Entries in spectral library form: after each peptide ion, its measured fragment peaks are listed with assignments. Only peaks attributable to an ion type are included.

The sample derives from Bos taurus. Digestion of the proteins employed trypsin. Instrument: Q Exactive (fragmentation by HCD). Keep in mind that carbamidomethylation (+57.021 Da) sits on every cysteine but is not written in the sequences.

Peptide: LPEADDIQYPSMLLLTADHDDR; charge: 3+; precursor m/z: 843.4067
(175.119,32) (y1)
(290.145,38) (y2)
(542.231,31) (y4)
(641.273,25) (b6)
(657.254,24) (y5)
(728.289,35) (y6)
(742.363,35) (y13^2)
(805.708,33) (y21^3)
(829.350,100) (y7)
(882.419,41) (b8)
(942.430,67) (y8)
(1045.493,47) (b9)
(1055.513,47) (y9)
(1483.728,37) (y13)
How sure: 99%